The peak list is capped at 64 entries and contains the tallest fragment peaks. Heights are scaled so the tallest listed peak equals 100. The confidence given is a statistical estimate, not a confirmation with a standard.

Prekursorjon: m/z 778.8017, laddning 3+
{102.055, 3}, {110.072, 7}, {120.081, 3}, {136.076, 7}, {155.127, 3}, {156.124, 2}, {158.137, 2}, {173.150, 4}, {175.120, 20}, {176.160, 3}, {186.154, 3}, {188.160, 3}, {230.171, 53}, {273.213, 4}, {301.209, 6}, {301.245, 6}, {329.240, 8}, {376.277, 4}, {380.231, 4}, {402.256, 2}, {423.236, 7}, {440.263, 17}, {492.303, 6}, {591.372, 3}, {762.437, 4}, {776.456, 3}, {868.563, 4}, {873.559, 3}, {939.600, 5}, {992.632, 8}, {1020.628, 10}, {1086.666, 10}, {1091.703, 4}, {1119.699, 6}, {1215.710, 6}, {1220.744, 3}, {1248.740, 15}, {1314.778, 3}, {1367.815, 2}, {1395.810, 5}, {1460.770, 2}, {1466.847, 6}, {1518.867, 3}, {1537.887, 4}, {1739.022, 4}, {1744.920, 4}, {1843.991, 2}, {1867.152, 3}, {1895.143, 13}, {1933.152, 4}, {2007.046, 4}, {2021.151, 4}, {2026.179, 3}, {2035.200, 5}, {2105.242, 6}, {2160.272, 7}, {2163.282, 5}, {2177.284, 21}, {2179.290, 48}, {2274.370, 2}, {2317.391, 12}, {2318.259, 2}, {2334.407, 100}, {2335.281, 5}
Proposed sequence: (tmt)-ATGK(tmt)GFVEFAAK(tmt)PPAR 0.99
Modified residues: a TMT 6/10/11-plex tag on the N-terminus, a TMT 6/10/11-plex tag on K4 and a TMT 6/10/11-plex tag on K12
Formula: C100[13C]12H179N24[15N]3O26
Intensity explained: 63%
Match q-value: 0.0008
Protein: Paraspeckle component 1 (PSPC1, Q8WXF1)
Location: 195-210
Organism: Homo sapiens
Order not shown by the fragments: G3-K4, P13-A15
Identified fragments: 175.12 y1 | 440.26 y4 | 868.56 y6 | 939.60 y7 | 1086.67 y8 | 1215.71 y9 | 1314.78 y10 | 1518.87 y12 | 1933.15 y14 | 301.21 b1 | 402.26 b2 | 873.56 b5 | 1020.63 b6 | 1119.70 b7 | 1248.74 b8 | 1395.81 b9 | 1466.85 b10 | 1537.89 b11 | 1895.14 b12 | 2160.27 b15 | 423.24 y4-NH3 | 273.21 a1 | 992.63 a6 | 1091.70 a7 | 1220.74 a8 | 1367.82 a9 | 1867.15 a12 | 2334.41 precursor | 102.06 immonium E | 120.08 immonium F | 230.17 intact tag

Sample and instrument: The biological material was derived from Homo sapiens. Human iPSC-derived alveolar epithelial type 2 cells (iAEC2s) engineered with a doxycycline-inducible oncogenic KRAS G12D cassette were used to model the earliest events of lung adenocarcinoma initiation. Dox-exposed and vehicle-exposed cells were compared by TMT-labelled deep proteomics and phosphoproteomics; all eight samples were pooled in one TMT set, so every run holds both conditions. The sample: strain: iPSC line with NKX2-1 GFP and SFTPC tdTomato reporters; material: iPSC-derived alveolar epithelial type 2 cells; genotype: doxycycline-inducible KRAS G12D in AAVS1; extract: whole proteome; tmt mix: doxycycline vs vehicle. Proteolytic enzyme: trypsin. The data come from Q Exactive HF-X. The software merged each recognised isotope cluster into one peak at charge 1.